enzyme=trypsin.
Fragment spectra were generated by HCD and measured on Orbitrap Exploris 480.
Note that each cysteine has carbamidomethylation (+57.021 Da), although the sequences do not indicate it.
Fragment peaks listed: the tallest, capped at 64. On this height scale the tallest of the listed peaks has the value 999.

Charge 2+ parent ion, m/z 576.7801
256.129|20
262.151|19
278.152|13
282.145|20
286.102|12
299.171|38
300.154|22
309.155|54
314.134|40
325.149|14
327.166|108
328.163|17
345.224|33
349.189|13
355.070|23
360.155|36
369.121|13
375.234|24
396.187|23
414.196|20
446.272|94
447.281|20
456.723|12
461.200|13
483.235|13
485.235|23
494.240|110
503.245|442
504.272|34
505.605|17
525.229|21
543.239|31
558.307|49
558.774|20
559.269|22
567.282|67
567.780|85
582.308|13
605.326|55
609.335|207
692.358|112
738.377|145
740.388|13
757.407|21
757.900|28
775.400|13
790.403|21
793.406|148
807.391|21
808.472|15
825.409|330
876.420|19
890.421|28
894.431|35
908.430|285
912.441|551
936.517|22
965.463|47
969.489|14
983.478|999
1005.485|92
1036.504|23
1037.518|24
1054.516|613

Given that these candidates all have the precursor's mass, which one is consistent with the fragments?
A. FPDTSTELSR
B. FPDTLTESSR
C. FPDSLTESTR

Candidate A.

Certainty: very strong
Peak annotations: y9++ (503.245), y8 (908.430), y7 (793.406), y6 (692.358), y9-H2O++ (494.240), y9 (1005.485), precursor-H2O++ (567.780), y5 (605.326), PDT internal (314.134), b3 (360.155), y4 (504.272), y8-H2O (890.421), y3 (375.234), y2 (262.151), b4 (461.200), y7-H2O (775.400)